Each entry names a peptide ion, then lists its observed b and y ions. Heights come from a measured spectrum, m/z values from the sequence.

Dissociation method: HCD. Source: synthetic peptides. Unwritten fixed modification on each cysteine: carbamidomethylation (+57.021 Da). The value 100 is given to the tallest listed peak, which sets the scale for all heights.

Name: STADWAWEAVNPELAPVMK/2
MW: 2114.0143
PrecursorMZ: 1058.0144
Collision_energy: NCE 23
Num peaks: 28
147.1128 7 y1+
189.0870 1 b2+
278.1533 11 y2+
375.1510 8 b4+
474.2745 99 y4+
545.3116 42 y5+
561.2303 21 b5+
632.2675 40 b6+
658.3956 8 y6+
742.3843 1 y13++
787.4382 2 y7+
818.3468 27 b7+
870.9425 8 y15++
884.4910 85 y8+
928.4560 2 y16++
947.3893 26 b8+
998.5339 100 y9+
1018.4265 30 b9+
1097.6023 44 y10+
1117.4949 37 b10+
1168.6394 52 y11+
1231.5378 30 b11+
1297.6820 47 y12+
1457.6332 3 b13+
1483.7614 34 y13+
1554.7985 14 y14+
1570.7173 5 b14+
1641.7544 9 b15+

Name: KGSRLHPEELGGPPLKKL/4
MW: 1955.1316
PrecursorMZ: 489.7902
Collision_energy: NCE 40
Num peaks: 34
132.1019 15 y1+
137.0815 1 b3++
186.1237 2 b2+
260.1969 41 y2+
299.7180 4 y5++
302.5032 2 b8+++
340.2036 19 b6++
345.5174 7 b9+++
348.2444 19 y6++
376.7551 1 y7++
388.2918 36 y3+
388.7299 10 b7++
402.2193 3 b11+++
405.2658 2 y8++
426.5870 1 y12+++
429.2568 5 b4+
453.2512 51 b8++
501.3759 10 y4+
517.7725 100 b9++
526.3292 2 y10++
542.3409 5 b5+
566.3213 4 b16+++
574.3146 14 b10++
598.4286 57 y5+
602.8253 22 b11++
610.0195 3 y17+++
631.3360 55 b12++
679.3998 70 b6+
679.8624 4 b13++
695.4814 13 y6+
752.5029 2 y7+
809.5244 6 y8+
905.4952 3 b8+
1034.5377 3 b9+

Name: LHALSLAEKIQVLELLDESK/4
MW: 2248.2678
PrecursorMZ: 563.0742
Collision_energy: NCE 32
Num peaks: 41
147.1128 9 y1+
234.1448 37 y2+
251.1503 53 b2+
261.6554 1 b5++
296.1529 8 y5++
318.1974 1 b6++
322.1874 36 b3+
352.6949 7 y6++
353.7159 2 b7++
363.1874 22 y3+
402.2398 2 b11+++
435.2714 19 b4+
478.2144 82 y4+
482.2847 7 b9++
522.3035 24 b5+
538.8268 14 b10++
591.2985 100 y5+
602.8561 69 b11++
635.3875 27 b6+
652.3903 71 b12++
704.3825 79 y6+
706.4246 23 b7+
707.9112 6 y12++
708.9323 14 b13++
772.4325 5 y13++
773.4536 15 b14++
807.9510 5 y14++
829.9956 1 b15++
833.4251 90 y7+
835.4672 36 b8+
864.4931 2 y15++
908.0091 1 y16++
946.5092 15 y8+
963.5622 7 b9+
964.5511 5 y17++
1045.5775 2 y9+
1076.6462 6 b10+
1173.6361 5 y10+
1204.7048 4 b11+
1286.7202 2 y11+
1303.7732 1 b12+

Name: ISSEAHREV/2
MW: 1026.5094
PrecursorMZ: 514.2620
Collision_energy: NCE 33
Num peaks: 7
201.1234 15 b2+
414.2039 36 y7++
540.2889 42 y4+
611.3260 33 y5+
740.3686 28 y6+
827.4006 72 y7+
914.4326 100 y8+

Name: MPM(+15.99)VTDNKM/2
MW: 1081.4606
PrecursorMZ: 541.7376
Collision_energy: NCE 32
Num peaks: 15
150.0583 21 y1+
229.1005 8 b2+
278.1533 16 y2+
376.1359 10 b3+
392.1962 27 y3+
467.2121 5 b8++
475.2043 12 b4+
476.2173 100 y8++
507.2231 8 y4+
608.2708 24 y5+
691.2789 17 b6+
707.3392 21 y6+
805.3219 7 b7+
854.3746 20 y7+
951.4274 19 y8+

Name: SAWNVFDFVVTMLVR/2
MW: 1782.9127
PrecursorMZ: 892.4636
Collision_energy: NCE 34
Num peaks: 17
159.0764 4 b2+
175.1190 20 y1+
274.1874 4 y2+
345.1557 17 b3+
387.2714 3 y3+
459.1987 22 b4+
518.3119 11 y4+
558.2671 18 b5+
619.3596 17 y5+
705.3355 3 b6+
718.4280 22 y6+
817.4964 21 y7+
964.5648 42 y8+
1079.5918 51 y9+
1226.6602 100 y10+
1325.7286 25 y11+
1439.7715 20 y12+

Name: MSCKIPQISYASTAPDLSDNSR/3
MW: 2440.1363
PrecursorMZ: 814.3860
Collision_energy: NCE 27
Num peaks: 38
175.1190 1 y1+
219.0798 2 b2+
376.1939 6 y3+
379.1104 2 b3+
423.2040 2 b7++
452.2120 22 y8++
479.7461 2 b8++
487.7305 4 y9++
491.2209 2 y4+
507.2054 5 b4+
523.2621 4 b9++
538.2543 1 y10++
578.2529 9 y5+
604.7938 3 b10++
620.2895 19 b5+
640.3123 7 b11++
683.8283 1 b12++
691.3369 17 y6+
717.3422 2 b6+
734.3522 1 b13++
769.8707 1 b14++
806.3639 6 y7+
845.4008 5 b7+
903.4166 100 y8+
911.4343 1 y17++
958.4849 8 b8+
974.4537 18 y9+
1045.5168 4 b9+
1075.5015 11 y10+
1112.0392 1 y20++
1155.5552 1 y21++
1162.5334 15 y11+
1208.5802 2 b10+
1233.5706 8 y12+
1366.6494 1 b12+
1396.6339 2 y13+
1483.6659 2 y14+
1538.7341 1 b14+